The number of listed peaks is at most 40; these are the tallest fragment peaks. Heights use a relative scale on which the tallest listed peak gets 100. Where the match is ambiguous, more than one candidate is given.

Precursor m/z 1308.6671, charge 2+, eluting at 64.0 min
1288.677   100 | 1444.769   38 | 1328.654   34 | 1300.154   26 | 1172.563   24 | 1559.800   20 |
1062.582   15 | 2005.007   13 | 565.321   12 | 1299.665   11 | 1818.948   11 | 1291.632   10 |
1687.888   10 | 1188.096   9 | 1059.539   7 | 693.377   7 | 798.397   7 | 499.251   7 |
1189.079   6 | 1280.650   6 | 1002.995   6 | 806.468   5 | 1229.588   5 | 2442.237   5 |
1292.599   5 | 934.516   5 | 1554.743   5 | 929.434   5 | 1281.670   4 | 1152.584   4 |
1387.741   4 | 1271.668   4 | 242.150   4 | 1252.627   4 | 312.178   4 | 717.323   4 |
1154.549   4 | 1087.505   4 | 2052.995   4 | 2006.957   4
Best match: IQAGEIGEMKDGVPEGAQLQGPVHR
Probability correct: 0.99
Calculated mass: 2615.3126 Da; Error: +2.7 ppm; Protein match: Y-box-binding protein 3 (YBX3, P16989); Protein positions: 259-283; Neutral mass: 2615.320 Da
Ions assigned:
| m/z | ion |
|---|---|
| 242.150 | b2 |
| 312.178 | y2 |
| 499.251 | b5 |
| 565.321 | y5 |
| 693.377 | y6 |
| 798.397 | b8 |
| 806.468 | y7 |
| 929.434 | b9 |
| 934.516 | y8 |
| 1002.995 | y19(2+) |
| 1059.539 | y20(2+) |
| 1062.582 | y10 |
| 1152.584 | y22(2+) |
| 1154.549 | b11-H2O |
| 1172.563 | b11 |
| 1188.096 | y23(2+) |
| 1229.588 | b12 |
| 1271.668 | y12-NH3 |
| 1288.677 | y12 |
| 1299.665 | p-H2O(2+) |
| 1300.154 | p-NH3(2+) |
| 1328.654 | b13 |
| 1387.741 | y13 |
| 1444.769 | y14 |
| 1554.743 | b15 |
| 1559.800 | y15 |
| 1687.888 | y16 |
| 1818.948 | y17 |
| 2005.007 | y19 |
| 2442.237 | b24 |

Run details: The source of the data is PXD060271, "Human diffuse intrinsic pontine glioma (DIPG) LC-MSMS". The analysed material came from Homo sapiens. Digestion of the proteins employed trypsin. Precursors were fragmented using HCD; instrument: Q Exactive HF.